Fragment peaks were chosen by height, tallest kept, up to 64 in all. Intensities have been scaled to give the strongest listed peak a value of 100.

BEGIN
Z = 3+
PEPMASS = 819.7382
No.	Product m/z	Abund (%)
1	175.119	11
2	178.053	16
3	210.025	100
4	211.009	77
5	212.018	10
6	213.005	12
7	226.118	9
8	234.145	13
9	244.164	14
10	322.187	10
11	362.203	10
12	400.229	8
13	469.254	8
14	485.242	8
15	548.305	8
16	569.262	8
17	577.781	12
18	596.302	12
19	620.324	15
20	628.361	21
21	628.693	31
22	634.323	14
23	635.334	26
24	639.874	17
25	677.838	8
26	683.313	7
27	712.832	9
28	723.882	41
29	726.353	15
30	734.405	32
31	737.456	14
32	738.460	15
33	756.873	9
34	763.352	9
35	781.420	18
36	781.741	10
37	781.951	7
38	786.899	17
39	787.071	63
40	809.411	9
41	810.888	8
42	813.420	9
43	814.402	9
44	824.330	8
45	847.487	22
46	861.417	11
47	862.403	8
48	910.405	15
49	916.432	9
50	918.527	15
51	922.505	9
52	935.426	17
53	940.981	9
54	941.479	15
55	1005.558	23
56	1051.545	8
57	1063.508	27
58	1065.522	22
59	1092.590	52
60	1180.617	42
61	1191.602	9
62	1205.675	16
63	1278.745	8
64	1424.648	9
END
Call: SRGVS[+79.9663]QEKDGQISSAIVSSVQSK, fair, 80% / S[+79.9663]RGVSQEKDGQISSAIVSSVQSK, speculative, 20%
Same sequence; the site is what is uncertain.
Peak annotations, taking the likeliest candidate: 234.145 is y2+ +SK; 362.203 is y3+ +Q; 548.305 is y5+ +SV; 635.334 is y6+ +S; 734.405 is y7+ +V; 847.487 is y8+ +I; 918.527 is y9+ +A; 1005.558 is y10+ +S; 1092.590 is y11+ +S; 1205.675 is y12+ +I; 400.229 is b4+; 824.330 is b7+ +S[+79.9663]QE; 683.313 is b12++; 862.403 is b16++; 469.254 is b5-H3PO4+; 726.353 is b7-H3PO4+; 485.242 is b9-H3PO4++; 577.781 is b11-H3PO4++; 634.323 is b12-H3PO4++; 677.838 is b13-H3PO4++; 756.873 is b15-H3PO4++; 813.420 is b16-H3PO4++

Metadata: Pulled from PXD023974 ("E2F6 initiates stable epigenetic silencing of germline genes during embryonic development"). The sample material stems from Mus musculus. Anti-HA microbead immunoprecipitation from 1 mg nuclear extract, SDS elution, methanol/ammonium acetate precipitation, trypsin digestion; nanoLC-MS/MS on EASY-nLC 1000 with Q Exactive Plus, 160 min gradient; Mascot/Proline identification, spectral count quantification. Sample conditions: strain: E14TG2a embryonic stem cells; material: nuclear extract; genotype: control (no tagged E2F6); treatment: anti-HA immunoprecipitation. The data come from Q Exactive Plus.